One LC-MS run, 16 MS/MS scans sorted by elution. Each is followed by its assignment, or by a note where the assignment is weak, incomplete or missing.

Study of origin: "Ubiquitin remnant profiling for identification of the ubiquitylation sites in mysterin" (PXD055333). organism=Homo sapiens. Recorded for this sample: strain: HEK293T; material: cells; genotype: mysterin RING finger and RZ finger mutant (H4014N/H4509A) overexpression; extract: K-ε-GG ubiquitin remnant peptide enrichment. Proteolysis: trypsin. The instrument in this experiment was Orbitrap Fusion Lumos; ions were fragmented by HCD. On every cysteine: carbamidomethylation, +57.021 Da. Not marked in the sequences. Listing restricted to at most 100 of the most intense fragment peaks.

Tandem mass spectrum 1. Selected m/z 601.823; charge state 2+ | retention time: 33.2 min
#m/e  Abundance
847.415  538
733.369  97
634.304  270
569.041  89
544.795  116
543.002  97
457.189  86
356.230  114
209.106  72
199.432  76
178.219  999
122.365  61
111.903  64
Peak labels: 356.230 b2+ | 634.304 y5+ | 733.369 y6+ | 847.415 y7+
Sequences that fit:
* K[+114.0429]LNVTEQEK | 90%
Monoisotopic mass: 1201.6303 Da | Observed mass: 1201.631 Da | Order taken from the database: K1-L2, T5-K9

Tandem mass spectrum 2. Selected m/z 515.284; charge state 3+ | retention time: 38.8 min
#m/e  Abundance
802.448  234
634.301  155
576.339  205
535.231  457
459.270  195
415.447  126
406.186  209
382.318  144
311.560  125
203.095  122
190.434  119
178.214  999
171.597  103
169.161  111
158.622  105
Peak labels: 406.186 y3+ | 535.231 y4+ | 634.301 y5+
Sequences that fit:
* KALLQK[+114.0429]NVECAR | 45%
* K[+114.0429]ALLQKNVECAR | 40%
The doubt is over which residue is modified.
Observed mass: 1542.830 Da

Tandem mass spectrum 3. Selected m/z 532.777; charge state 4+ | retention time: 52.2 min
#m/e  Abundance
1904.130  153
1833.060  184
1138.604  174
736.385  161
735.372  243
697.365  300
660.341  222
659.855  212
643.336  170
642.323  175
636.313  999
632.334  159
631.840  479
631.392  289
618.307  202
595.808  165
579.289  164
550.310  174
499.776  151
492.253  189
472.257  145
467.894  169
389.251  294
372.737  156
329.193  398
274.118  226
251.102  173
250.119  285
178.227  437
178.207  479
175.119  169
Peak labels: 175.119 y1+ | 251.102 int SY | 329.193 y3+ | 492.253 y4+ | 550.310 b9++ | 579.289 y5+ | 618.307 y6-H2O+ | 631.840 b10++ | 636.313 y6+ | 697.365 b11++ | 735.372 y7+
Sequences that fit:
* KGVKIDK[+114.0429]TDYMVGSYGPR | 35%
* K[+114.0429]GVKIDKTDYMVGSYGPR | 35%
* KGVK[+114.0429]IDKTDYMVGSYGPR | 20%
The doubt is over which residue is modified.
Observed mass: 2127.079 Da

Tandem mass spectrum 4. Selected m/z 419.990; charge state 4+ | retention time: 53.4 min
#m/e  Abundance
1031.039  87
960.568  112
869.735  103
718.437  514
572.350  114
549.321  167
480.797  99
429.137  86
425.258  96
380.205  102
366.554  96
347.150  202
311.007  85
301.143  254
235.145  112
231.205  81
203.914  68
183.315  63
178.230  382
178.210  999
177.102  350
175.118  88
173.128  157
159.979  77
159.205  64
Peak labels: 175.118 y1+ | 177.102 a2+ | 366.554 y8+++ | 425.258 y3+ | 480.797 y7++ | 549.321 y8++ | 718.437 y6+ | 960.568 y7+
Sequences that fit:
* GFIYVHK[+114.0429]PPVHIR | 90%
Monoisotopic mass: 1675.9311 Da | Observed mass: 1675.931 Da | Order taken from the database: G1-V5, P8-V10, H11-I12

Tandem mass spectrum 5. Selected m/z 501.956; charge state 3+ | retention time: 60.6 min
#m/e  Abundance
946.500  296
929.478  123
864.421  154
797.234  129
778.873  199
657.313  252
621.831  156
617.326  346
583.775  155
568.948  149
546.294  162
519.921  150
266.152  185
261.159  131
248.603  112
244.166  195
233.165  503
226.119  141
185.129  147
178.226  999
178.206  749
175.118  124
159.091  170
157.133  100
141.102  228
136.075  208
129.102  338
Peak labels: 129.102 y1-H2O+ | 233.165 a2+ | 244.166 y2+ | 261.159 b2+ | 546.294 y5+ | 617.326 y6+ | 929.478 y8-NH3+ | 946.500 y8+
Sequences that fit:
* FLALISK[+114.0429]ASNTPK | 90%
Monoisotopic mass: 1502.8457 Da | Observed mass: 1502.846 Da | Order taken from the database: F1-L2, A3-I5, S6-K7, S9-T11, P12-K13

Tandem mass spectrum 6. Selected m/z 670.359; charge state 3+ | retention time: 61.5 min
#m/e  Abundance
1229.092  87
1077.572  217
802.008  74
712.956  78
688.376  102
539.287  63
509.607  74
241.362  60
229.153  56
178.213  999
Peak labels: 539.287 y10++ | 688.376 b5+ | 1077.572 y10+
Sequences that fit:
* FK[+114.0429]GQILMPNIGYGSNKK | 60%
Observed mass: 2008.055 Da

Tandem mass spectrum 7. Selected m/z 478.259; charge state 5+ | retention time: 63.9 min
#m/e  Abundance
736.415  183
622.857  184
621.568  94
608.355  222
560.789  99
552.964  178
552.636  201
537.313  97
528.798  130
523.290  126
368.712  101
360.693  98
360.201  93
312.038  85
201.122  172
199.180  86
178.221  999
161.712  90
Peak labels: 360.201 y6-NH3++ | 368.712 y6++ | 537.313 y4+ | 608.355 y5+ | 736.415 y6+
Sequences that fit:
* LEHEYIHNFK[+114.0429]LLQASFKR | 60%
Observed mass: 2386.259 Da

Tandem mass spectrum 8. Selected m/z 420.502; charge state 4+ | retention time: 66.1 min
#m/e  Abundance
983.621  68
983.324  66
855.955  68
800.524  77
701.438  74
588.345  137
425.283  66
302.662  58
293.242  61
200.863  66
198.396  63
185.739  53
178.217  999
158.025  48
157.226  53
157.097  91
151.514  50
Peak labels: 157.097 a2+ | 588.345 y5+ | 701.438 y6+
Sequences that fit:
* SPPLEIK[+114.0429]VLGDIKR | 60%
Observed mass: 1677.979 Da

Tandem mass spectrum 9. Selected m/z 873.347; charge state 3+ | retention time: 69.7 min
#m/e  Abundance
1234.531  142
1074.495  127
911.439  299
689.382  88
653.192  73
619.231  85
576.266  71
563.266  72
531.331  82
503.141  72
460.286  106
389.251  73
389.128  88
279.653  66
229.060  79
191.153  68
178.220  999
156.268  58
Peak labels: 229.060 b2-NH3+ | 389.251 y2+ | 460.286 y3+ | 503.141 b4-NH3+ | 531.331 y4+ | 619.231 b5+ | 911.439 y7+ | 1074.495 y8+ | 1234.531 y9+
Sequences that fit:
* MNCNVCDDFDLCYGCYAAK[+114.0429]K | 90%
Monoisotopic mass: 2617.0164 Da | Observed mass: 2617.019 Da | Order taken from the database: M1-V5, C6-L11, G14-Y16, K19-K20

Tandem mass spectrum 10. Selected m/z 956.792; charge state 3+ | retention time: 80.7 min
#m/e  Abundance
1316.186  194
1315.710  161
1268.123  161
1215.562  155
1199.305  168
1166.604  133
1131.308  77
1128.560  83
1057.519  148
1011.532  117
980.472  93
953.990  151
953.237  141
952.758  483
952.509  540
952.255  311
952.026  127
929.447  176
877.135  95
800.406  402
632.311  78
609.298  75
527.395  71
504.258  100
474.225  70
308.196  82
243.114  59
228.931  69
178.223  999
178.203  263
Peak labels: 308.196 int PPL | 504.258 y4+ | 632.311 y6+ | 800.406 y8+ | 929.447 y9+ | 1057.519 y10+ | 1128.560 y11+ | 1215.562 y12+ | 1268.123 y23++
Sequences that fit:
* DAFPPLPEK[+114.0429]AACLESAQEPAGAWGNK | 90%
Monoisotopic mass: 2867.3548 Da | Observed mass: 2867.354 Da | Order taken from the database: D1-F3, P4-E14, P19-A20, G21-A22, W23-K26

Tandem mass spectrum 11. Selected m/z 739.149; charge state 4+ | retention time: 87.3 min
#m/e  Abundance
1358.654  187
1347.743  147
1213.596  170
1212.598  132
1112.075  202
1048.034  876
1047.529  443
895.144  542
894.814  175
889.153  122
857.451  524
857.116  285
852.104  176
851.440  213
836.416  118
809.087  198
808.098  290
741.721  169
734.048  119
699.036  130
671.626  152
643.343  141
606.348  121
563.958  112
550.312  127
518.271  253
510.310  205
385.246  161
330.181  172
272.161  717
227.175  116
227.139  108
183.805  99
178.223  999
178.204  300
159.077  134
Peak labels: 159.077 b2+ | 272.161 b3+ | 385.246 b4+ | 518.271 y4+ | 808.098 y20+++ | 857.116 y21+++ | 857.451 y21+++ M+1 | 894.814 y22+++ | 895.144 y22+++ M+1 | 1047.529 y17++ | 1048.034 y17++ M+1 | 1358.654 y11+
Sequences that fit:
* SAIIFSIKPLQFHIFAEDQLHHSFK | 90%
Monoisotopic mass: 2952.5650 Da | Observed mass: 2952.567 Da | Order taken from the database: S1-A2, S6-K8, P9-I14, F15-H21, H22-K25

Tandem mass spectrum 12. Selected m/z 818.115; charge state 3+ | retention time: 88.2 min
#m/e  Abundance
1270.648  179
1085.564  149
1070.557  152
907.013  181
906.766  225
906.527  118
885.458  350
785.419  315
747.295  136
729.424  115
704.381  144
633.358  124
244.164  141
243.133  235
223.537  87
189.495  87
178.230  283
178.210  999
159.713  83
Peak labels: 243.133 b2+ | 244.164 y2+ | 1070.557 y9+ | 1270.648 y11+
Sequences that fit:
* LEILEK[+114.0429]GLATSLQNDLQEVPK | 60%
Observed mass: 2451.323 Da

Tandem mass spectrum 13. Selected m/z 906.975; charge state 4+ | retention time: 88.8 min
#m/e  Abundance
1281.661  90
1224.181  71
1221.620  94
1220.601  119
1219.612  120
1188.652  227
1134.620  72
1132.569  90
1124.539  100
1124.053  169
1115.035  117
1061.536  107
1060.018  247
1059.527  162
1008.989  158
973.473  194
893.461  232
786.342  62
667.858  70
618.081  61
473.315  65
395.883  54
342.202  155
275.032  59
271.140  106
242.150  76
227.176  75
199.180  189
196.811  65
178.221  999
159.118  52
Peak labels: 199.180 a2+ | 227.176 b2+ | 271.140 int VGN | 342.202 b3+ | 473.315 y4+ | 893.461 y17++ | 973.473 y18++ | 1008.989 y19++ | 1059.527 y20++ | 1061.536 y10+ | 1115.035 y21-NH3++ | 1132.569 y11+ | 1219.612 y12+
Sequences that fit:
* LIDIQEK[+114.0429]IQALQTACPDLQLSAASVGNCPTKK | 90%
Monoisotopic mass: 3623.8651 Da | Observed mass: 3623.871 Da | Order taken from the database: I4-Q12, P16-L20, A23-C28, P29-K32

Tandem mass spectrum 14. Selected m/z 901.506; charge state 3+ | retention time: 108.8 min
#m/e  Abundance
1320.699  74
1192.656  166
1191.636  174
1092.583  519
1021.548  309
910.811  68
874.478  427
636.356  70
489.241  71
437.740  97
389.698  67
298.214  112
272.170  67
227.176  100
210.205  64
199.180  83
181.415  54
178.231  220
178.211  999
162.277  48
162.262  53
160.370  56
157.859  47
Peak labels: 199.180 a2+ | 227.176 b2+ | 272.170 y2+ | 298.214 b3+ | 437.740 y7++ | 874.478 y7+ | 1021.548 y8+ | 1092.583 y9+ | 1191.636 y10+
Sequences that fit:
* ILALEK[+114.0429]LGAVFNQVAFPLQYTPR | 90%
Monoisotopic mass: 2701.4956 Da | Observed mass: 2701.496 Da | Order taken from the database: L4-Q13, P17-T21, P22-R23

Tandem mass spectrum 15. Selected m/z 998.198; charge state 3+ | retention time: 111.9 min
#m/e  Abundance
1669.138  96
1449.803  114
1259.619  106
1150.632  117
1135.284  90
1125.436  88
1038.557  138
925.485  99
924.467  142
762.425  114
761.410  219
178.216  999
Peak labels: 761.410 y6+ | 924.467 y7+ | 925.485 y15++ | 1150.632 y9+ | 1449.803 y11+
Sequences that fit:
* GLTVDSILQTDDATLGK[+114.0429]LIYPVGFWR | 60%
Observed mass: 2991.572 Da

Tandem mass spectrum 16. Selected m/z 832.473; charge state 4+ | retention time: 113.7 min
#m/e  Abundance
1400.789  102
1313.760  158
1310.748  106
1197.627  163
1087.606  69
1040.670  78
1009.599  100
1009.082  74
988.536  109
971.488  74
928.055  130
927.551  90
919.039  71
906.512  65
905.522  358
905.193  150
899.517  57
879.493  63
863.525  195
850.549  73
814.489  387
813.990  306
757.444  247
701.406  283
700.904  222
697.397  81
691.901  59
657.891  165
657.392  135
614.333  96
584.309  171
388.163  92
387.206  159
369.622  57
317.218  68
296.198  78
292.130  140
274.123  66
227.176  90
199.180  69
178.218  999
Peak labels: 199.180 a2+ | 227.176 b2+ | 274.123 int LC | 292.130 int YQ | 317.218 y3+ | 387.206 b3+ | 388.163 int CIN | 584.309 int PPLFE | 614.333 b5+ | 657.392 y12++ | 657.891 y12++ M+1 | 691.901 y13-H2O++ | 700.904 y13++ | 701.406 y13++ M+1 | 757.444 y14++ | 813.990 y15++ | 814.489 y15++ M+1 | 850.549 y8+ | 863.525 y16++ | 905.193 y24+++ | 905.522 y24+++ M+1 | 919.039 y17-NH3++ | 927.551 y17++ | 928.055 y17++ M+1 | 1009.082 y18++ | 1197.627 b10+ | 1313.760 y12+ | 1400.789 y13+
Sequences that fit:
* LLCINPPLFEIYQVLLSPTQHHVALIGIK | 90%
Monoisotopic mass: 3325.8625 Da | Observed mass: 3325.863 Da | Order taken from the database: I4-N5, P6-E10, P18-H21, H22-I26, G27-K29